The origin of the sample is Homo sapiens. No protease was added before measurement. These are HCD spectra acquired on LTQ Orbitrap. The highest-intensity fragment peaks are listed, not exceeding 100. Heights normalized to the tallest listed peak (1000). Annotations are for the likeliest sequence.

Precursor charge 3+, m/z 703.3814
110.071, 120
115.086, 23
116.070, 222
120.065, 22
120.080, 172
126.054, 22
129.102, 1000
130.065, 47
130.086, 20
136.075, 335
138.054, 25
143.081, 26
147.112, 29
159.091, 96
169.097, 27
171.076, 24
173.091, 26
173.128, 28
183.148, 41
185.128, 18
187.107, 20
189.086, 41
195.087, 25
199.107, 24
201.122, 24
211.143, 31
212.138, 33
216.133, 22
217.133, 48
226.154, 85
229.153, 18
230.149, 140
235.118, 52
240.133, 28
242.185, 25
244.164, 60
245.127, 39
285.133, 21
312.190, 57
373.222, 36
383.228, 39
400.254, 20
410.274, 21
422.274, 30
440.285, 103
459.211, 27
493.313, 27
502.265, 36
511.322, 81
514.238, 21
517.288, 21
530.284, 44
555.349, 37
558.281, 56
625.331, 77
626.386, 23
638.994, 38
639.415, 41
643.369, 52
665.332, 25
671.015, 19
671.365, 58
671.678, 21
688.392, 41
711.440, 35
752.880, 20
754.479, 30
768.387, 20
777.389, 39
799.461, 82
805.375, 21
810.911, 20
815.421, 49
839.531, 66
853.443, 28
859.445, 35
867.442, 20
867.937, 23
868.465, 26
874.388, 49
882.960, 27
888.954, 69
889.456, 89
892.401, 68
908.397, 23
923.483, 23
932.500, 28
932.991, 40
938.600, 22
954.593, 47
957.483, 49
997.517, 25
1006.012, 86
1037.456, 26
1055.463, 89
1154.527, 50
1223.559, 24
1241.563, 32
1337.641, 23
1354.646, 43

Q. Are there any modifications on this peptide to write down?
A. No reportable modification.

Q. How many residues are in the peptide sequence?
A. The peptide has 19 residues.

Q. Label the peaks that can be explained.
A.
ion	m/z
y(1) +P	116.070
y(2) +K	244.164
y(5) +PLT	555.349
y(6) +A	626.386
y(7) +K	754.479
y(9) +SL	954.593
y(17)^2	932.500
b(2) +FP	245.127
b(3) +K	373.222
b(4) +E	502.265
b(7) +SDT	805.375
b(8) +S	892.401
b(9) +Y	1055.463
b(10) +V	1154.527
b(11) +S	1241.563
b(12) +L	1354.646
b(14)^2 +KA	777.389
b(17)^2 +PLT	932.991
y(2)-H2O	226.154
y(4)-H2O	440.285
y(16)-H2O^2	859.445
b(8)-H2O	874.388
b(9)-H2O	1037.456
b(11)-H2O	1223.559
b(14)-H2O^2	768.387
a(2)	217.133
PLT internal	312.190
APLT internal	383.228
SLKA internal	400.254
LKAP internal	410.274
imm(F)	120.080
imm(Y)	136.075

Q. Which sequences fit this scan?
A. FPKESDTSYVSLKAPLTKP
Assignment confidence: very strong

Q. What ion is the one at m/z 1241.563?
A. The peak at m/z 1241.563 comes from b(11), that is, the first 11 residues (FPKESDTSYVS), charge 1+.

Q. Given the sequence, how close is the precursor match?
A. That is an error of +1.1 ppm, since the calculated m/z is 703.3807.